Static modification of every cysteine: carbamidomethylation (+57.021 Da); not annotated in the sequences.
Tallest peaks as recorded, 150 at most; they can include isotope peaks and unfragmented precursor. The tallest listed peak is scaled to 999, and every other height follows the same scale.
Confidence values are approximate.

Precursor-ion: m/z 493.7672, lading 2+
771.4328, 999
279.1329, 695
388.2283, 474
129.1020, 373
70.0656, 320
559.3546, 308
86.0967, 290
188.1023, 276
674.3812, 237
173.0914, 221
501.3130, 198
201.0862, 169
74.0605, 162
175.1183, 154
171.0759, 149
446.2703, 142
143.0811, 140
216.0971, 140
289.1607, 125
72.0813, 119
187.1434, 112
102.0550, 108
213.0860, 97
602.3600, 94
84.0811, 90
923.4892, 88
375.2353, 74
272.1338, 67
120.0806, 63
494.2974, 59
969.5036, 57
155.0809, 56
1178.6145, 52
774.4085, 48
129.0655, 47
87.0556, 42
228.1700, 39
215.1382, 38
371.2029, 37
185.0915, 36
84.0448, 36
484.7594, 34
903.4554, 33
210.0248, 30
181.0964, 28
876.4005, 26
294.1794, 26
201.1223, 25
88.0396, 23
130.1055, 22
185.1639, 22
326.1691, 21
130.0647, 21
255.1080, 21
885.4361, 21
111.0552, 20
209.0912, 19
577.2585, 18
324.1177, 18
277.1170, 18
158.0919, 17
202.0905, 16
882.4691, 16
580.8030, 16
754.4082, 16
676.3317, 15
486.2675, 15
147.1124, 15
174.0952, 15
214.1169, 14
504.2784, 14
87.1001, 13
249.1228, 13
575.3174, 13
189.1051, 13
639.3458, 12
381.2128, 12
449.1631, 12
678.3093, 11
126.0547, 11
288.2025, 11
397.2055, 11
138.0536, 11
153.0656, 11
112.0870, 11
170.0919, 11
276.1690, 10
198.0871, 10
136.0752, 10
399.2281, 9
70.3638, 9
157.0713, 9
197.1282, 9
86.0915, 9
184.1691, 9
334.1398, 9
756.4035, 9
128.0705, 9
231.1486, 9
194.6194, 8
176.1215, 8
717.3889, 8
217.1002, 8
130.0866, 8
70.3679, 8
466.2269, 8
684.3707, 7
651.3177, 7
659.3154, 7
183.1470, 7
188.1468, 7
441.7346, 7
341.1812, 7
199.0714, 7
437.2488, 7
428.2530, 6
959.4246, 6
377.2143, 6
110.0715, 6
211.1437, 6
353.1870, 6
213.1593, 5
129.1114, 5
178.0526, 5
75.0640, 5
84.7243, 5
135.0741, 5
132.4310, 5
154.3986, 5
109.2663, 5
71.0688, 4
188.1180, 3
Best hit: NTPDLASIR
Confidence: 0.99
Intensity explained: 41%
Bond coverage: 7 of 8
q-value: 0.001
Protein: Uncharacterized protein (SAMN05444388_101867, A0A1M5HHU3)
Protein positions: 15-23
Organism: Flavobacterium johnsoniae
Assigned peaks: 771.4328 = y7+ | 70.0656 = Imm-P | 559.3546 = y5+ | 86.0967 = Imm-L/I | 188.1023 = a2+ | 674.3812 = y6+ | 74.0605 = Imm-T | 175.1183 = y1+ | 446.2703 = y4+ | 216.0971 = b2+ | 375.2353 = y3+ | 87.0556 = a1+ | 484.7594 = prec-H2O++ | 88.0396 = Imm-D | 326.1691 = internal-PDL | 158.0919 = y1-NH3+ | 754.4082 = y7-NH3+ | 87.1001 = Imm-L/I isotope | 189.1051 = a2+ isotope | 288.2025 = y2+ | 397.2055 = internal-PDLA | 112.0870 = Imm-R-NH3 | 198.0871 = b2-H2O+ | 176.1215 = y1+ isotope | 217.1002 = b2+ isotope | 199.0714 = b2-NH3+ | 377.2143 = y7-H2O++ | 129.1114 = Imm-R | 75.0640 = Imm-T isotope | 71.0688 = Imm-P isotope

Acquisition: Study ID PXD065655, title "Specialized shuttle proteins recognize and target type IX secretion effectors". The analysed material came from Flavobacterium johnsoniae. The study asks which PorP/SprF-like shuttle proteins recognize Type B C-terminal domains (CTDs) of type IX secretion substrates in Flavobacterium johnsoniae. Strains producing sfGFP fused to various CTDs, or periplasmic sfGFP as a control, were cross-linked and anti-GFP pull-downs were analysed by label-free quantitative proteomics, with three biological replicates each injected three times. The sample: strain: CJ1827 (streptomycin-resistant derivative of ATCC 17061); material: cell lysate; medium: Casitone Yeast Extract (CYE); extract: anti-GFP co-immunoprecipitation after DSSO cross-linking. The digestion used trypsin. Which instrument? Q Exactive Plus. Fragment m/z values are singly charged equivalents where a charge could be assigned, and as recorded otherwise.